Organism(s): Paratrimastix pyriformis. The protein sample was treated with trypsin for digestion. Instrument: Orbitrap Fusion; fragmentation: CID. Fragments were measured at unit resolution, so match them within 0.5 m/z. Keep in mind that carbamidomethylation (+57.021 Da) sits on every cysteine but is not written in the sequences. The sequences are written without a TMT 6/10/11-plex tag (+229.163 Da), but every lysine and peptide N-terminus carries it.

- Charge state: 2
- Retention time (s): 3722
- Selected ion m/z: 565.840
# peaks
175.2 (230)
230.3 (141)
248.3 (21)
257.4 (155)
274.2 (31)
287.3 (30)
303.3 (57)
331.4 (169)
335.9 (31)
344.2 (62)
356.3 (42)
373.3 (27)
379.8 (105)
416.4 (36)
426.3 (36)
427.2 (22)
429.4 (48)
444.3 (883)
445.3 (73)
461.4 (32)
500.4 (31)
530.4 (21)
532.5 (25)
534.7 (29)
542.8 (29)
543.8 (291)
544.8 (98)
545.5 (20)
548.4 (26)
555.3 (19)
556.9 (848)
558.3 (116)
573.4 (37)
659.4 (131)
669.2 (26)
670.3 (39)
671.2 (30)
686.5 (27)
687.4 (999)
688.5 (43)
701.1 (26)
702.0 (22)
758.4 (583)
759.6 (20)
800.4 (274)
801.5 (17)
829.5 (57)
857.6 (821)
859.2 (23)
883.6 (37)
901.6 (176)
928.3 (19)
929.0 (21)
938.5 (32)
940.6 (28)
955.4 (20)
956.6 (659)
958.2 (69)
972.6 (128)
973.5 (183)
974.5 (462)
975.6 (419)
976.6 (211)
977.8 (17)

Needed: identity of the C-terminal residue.
Arginine, R.

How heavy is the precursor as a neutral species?
The expression (m/z − 1.00728) × 2 evaluates to 1129.665 Da.

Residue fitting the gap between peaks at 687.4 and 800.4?
The gap is 113.0, which matches leucine or isoleucine (L/I), residue mass 113.1.

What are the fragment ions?
  175.2 y1
  274.2 y2
  287.3 y5^2
  303.3 a1
  331.4 b1
  356.3 y3-NH3
  373.3 y3
  416.4 a2
  444.3 y4 or b2
  530.4 a3
  555.3 y5-H2O
  556.9 precursor-H2O^2
  558.3 b3
  573.4 y5
  659.4 a4
  687.4 y6
  688.5 y6 M+1
  758.4 b5
  759.6 b5 M+1
  800.4 y7
  801.5 y7 M+1
  829.5 a6
  857.6 b6
  938.5 b7-H2O
  956.6 b7

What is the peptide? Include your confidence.
#1 TINEAVVR, 99%

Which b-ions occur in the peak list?
b1, b3, b5, b6 and b7.